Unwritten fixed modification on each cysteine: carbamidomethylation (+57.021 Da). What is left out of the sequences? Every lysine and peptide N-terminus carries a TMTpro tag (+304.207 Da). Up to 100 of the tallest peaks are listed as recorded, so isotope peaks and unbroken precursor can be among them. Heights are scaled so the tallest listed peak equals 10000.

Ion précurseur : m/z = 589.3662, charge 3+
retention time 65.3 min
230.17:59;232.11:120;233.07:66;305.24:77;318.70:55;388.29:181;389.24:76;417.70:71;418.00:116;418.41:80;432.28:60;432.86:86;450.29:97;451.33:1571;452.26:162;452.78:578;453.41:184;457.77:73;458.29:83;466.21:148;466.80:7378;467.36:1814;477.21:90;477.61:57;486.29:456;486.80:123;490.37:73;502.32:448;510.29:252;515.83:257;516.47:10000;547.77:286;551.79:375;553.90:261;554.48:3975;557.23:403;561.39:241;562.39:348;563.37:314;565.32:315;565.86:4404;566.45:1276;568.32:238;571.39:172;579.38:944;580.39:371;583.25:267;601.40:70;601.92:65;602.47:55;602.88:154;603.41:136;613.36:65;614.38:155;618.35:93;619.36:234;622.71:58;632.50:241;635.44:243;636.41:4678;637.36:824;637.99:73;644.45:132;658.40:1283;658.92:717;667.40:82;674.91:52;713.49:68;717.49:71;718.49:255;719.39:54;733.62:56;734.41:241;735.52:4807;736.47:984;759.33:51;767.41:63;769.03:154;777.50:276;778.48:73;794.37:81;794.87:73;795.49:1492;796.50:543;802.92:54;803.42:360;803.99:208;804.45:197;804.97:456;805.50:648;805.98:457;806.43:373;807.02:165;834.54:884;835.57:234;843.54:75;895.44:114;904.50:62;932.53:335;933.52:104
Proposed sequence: ILTYHVVGQK
How sure: secure
Theoretical neutral mass: 1765.0747 Da
Intensity explained: 69%
Cleavages seen: 7 of 9
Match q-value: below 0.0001
Precursor neutral mass: 1765.077 Da
Order not shown by the fragments: I1-T3
Fragment annotation: y1 (451.33); y1 13C (452.26); b5^2 (466.80); y6^2 (486.29); b6^2 (516.47); y2-H2O (561.39); y2-NH3 (562.39); b7^2 (565.86); y2 (579.38); y2 13C (580.39); y3-NH3 (619.36); b3 (632.50); y3 (636.41); y3 13C (637.36); b9^2 (658.40); y4-NH3 (718.49); y4-NH3 13C (719.39); y4 (735.52); y4 13C (736.47); b4-H2O (777.50); b4-H2O 13C (778.48); b4 (795.49); b4 13C (796.50); y5 (834.54); y5 13C (835.57); b5 (932.53); b5 13C (933.52)

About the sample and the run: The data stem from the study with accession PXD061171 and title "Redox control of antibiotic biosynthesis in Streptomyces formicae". organism=Streptomyces formicae. Sample details: material: whole-cell biomass; medium: SFM agar; time: 5 days growth. Proteins were cut into peptides with trypsin. MS/MS on Orbitrap Eclipse, fragmentation by CID. Low-resolution MS/MS; allow 0.5 m/z on fragment masses.